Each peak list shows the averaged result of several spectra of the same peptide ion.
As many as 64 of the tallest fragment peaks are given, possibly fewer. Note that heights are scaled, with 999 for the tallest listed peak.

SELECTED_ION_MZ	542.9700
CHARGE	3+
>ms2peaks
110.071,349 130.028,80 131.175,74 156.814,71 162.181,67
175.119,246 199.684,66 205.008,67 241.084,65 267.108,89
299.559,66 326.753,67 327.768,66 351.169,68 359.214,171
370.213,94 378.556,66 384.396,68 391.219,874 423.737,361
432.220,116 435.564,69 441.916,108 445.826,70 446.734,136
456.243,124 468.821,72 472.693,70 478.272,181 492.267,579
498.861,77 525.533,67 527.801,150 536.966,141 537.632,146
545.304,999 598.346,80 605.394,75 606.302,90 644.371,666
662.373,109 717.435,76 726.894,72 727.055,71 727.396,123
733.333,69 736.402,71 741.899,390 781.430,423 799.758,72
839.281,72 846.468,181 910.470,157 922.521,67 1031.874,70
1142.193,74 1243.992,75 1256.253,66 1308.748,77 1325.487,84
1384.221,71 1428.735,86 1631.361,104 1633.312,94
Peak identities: 175.119 (y1), 432.220 (y3), 545.304 (y4), 644.371 (y5), 781.430 (y6), 391.219 (y6^2+), 910.470 (y7), 359.214 (b3^2+), 846.468 (b4), 423.737 (b4^2+), 492.267 (b5^2+), 598.346 (b7^2+), 662.373 (b8^2+), 726.894 (b9^2+), 446.734 (y7-18^2+), 536.966 (p-18^3+), 267.108 (HE internal), 478.272 (HVIQ internal), 110.071 (imm H), 727.396 (b9^2+ 13C)
ID: [+144.1021]-K[+144.1021]YHEHVIQER (99%)
Theoretical neutral mass: 1625.8882 Da
Matched intensity: 61%
Bond coverage: 7 of 9

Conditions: Species of origin: Plasmodium falciparum. The data were collected using HCD fragmentation.